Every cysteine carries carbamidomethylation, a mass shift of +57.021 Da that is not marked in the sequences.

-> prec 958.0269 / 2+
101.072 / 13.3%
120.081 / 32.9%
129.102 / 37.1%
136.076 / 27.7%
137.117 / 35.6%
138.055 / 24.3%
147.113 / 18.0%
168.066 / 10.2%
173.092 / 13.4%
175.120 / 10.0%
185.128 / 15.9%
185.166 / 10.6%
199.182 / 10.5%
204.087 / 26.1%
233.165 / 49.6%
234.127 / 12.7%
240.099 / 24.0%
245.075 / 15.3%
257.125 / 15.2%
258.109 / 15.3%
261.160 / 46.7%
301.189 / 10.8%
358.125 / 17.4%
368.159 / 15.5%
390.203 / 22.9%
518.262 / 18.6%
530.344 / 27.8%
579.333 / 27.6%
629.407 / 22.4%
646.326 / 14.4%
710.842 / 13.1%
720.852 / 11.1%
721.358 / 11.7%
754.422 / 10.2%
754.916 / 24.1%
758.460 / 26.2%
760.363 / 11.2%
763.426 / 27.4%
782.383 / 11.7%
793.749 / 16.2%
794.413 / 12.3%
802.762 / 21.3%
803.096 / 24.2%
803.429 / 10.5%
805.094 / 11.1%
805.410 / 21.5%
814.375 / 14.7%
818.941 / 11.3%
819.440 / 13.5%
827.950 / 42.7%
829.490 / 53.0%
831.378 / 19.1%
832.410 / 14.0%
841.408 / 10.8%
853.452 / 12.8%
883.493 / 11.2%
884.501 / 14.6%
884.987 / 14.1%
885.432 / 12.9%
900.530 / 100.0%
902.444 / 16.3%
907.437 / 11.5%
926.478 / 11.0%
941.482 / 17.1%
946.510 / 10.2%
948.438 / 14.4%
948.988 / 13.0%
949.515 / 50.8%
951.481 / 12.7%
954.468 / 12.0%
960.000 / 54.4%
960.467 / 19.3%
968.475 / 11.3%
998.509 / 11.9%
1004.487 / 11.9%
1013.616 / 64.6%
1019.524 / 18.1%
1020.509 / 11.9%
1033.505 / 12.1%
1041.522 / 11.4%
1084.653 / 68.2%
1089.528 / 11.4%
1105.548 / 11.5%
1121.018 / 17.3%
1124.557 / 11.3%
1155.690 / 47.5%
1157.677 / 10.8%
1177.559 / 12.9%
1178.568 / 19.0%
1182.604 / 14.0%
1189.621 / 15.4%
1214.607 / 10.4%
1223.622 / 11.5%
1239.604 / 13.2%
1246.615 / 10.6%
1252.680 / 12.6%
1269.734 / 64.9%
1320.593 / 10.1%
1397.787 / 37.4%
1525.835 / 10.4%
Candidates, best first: {"FLEQQNAALAAEVNRLK": "99%"}
Modifications: none
Formula: C84H139N25O26
Calculated mass: 1914.0323 Da
Backbone bonds with an ion: 14 of 16
From protein: Desmin (DES, P17661)
Position in protein: 128-144
Organism: Homo sapiens
Precursor neutral mass: 1914.039 Da
Peaks accounted for:
101.072  immonium Q
120.081  immonium F
129.102  y(1)-H2O
147.113  y(1)
185.128  internal-AL
233.165  a(2)
240.099  internal-EQ-H2O
257.125  internal-QQ
258.109  internal-EQ
261.160  b(2)
390.203  b(3)
518.262  b(4)
530.344  y(4)
629.407  y(5)
646.326  b(5)
754.422  y(14)-H2O²⁺
754.916  y(14)-NH3²⁺
758.460  y(6)
760.363  b(6)
763.426  y(14)²⁺
814.375  b(7)-NH3
818.941  y(15)-H2O²⁺
819.440  y(15)-NH3²⁺
827.950  y(15)²⁺
829.490  y(7)
883.493  y(8)-NH3
884.501  y(16)²⁺
884.987  b(16)²⁺
900.530  y(8)
902.444  b(8)
949.515  precursor-NH3²⁺
998.509  b(9)-NH3
1013.616  y(9)
1084.653  y(10)
1155.690  y(11)
1269.734  y(12)
1397.787  y(13)
1525.835  y(14)

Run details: The sample under study is from Homo sapiens. Conditions of this sample: material: prostate tissue, FFPE radical prostatectomy; extract: whole cell protein extract, FASP digest; method: super-SILAC spike-in, SAX fractionation, Q Exactive. Digested with trypsin. Ions fragmented via HCD.